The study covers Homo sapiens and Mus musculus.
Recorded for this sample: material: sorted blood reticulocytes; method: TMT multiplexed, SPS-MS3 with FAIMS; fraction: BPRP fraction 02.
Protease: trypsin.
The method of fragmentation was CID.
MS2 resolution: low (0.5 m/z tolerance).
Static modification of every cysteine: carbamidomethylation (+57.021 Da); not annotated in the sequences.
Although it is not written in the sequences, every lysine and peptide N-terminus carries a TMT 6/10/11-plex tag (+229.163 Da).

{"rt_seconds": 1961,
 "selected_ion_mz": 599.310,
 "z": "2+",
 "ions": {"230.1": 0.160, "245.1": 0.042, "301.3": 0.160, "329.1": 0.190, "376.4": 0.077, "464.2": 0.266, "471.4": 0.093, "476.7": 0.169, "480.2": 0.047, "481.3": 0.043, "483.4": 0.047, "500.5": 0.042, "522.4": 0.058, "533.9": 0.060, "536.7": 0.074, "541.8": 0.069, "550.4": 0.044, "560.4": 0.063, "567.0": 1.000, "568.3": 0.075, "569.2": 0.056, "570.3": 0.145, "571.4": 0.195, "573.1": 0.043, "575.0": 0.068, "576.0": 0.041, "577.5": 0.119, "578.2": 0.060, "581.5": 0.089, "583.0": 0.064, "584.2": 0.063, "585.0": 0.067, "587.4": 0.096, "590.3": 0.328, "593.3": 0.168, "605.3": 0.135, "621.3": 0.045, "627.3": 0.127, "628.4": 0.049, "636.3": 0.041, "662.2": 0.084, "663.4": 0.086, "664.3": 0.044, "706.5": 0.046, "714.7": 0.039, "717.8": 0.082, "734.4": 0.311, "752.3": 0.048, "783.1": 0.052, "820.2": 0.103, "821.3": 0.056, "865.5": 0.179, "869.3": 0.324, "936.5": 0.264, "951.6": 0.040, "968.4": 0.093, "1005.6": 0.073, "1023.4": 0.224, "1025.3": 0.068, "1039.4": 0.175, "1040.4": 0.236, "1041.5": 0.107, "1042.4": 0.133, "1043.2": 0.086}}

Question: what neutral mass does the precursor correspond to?
Using (m/z − 1.00728) × 2, the mass is 1196.605 Da.

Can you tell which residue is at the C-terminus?
Arginine, R.

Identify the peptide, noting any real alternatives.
{"VFEEMASR": "99%"}

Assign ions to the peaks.
mz,ion
245.1,y2-NH3
301.3,a1
329.1,b1
464.2,y4
577.5,a3
587.4,b3-H2O
590.3,parent-H2O²⁺
593.3,y5
605.3,b3
734.4,b4
865.5,b5
869.3,y7
936.5,b6
1005.6,b7-H2O
1023.4,b7

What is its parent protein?
Glucocorticoid-induced transcript 1 protein (GLCCI1, Q86VQ1, Homo sapiens), residues 428 to 435 (other genes whose proteins hold it: 1).